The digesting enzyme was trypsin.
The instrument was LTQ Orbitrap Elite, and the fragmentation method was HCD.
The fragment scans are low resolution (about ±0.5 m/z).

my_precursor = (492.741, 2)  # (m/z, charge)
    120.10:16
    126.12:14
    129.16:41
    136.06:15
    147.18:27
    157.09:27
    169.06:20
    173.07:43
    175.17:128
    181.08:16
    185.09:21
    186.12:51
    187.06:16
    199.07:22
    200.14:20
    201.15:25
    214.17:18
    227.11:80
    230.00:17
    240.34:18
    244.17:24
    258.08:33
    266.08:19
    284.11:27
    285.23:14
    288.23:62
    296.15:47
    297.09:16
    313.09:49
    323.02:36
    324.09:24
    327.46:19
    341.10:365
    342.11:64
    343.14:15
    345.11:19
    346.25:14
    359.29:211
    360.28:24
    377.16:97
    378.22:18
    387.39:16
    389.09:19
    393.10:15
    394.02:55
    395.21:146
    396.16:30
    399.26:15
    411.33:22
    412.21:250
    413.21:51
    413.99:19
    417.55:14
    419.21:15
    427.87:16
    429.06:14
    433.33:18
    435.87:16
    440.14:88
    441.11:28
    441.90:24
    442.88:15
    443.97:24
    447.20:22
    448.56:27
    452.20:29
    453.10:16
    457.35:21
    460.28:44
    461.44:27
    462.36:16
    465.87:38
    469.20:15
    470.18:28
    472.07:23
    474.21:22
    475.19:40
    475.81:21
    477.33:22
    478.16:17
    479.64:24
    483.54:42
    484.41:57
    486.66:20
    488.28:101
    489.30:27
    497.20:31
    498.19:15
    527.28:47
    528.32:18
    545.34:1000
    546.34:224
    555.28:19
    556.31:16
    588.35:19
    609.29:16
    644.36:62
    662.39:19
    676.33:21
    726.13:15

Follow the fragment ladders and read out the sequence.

The precursor at m/z 492.741, charge 2+, has a neutral mass of 983.467 Da.

Beginning at water plus a proton (19.018), read the y ions from the C-terminus:
y1 175.17: +156.15 = R
y2 288.23: +113.06 = L/I
y3 359.29: +71.06 = A
y4 488.28: +128.99 = E
y5 545.34: +57.06 = G
y6 644.36: +99.02 = V
From the last y ion to the whole peptide (MH+): 340.11 = an open gap

b series, reading in from the N-terminus, initial value a proton (1.007):
b2 227.11: +226.10 = a gap (could be E + P, or L/I + L/I, in either order)
b3 341.10: +113.99 = N
b4 440.14: +99.04 = V
b5 497.20: +57.06 = G

These singly charged ions give only part of the sequence: <226.10>NVGEALR. Any L could be I.

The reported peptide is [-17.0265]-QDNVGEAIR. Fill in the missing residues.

226.10 Da is [-17.0265]-QD, whose residues add up to 226.059.
Calculated mass 983.467 Da; observed 983.467 Da.

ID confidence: confident
Labelled peaks:
175.17 → y1
288.23 → y2
359.29 → y3
488.28 → y4
545.34 → y5
644.36 → y6
227.11 → b2
341.10 → b3
440.14 → b4
497.20 → b5
157.09 → y1-H2O
527.28 → y5-H2O
199.07 → a2
313.09 → a3
412.21 → a4
360.28 → y3 13C
441.11 → b4 13C
489.30 → y4 13C
546.34 → y5 13C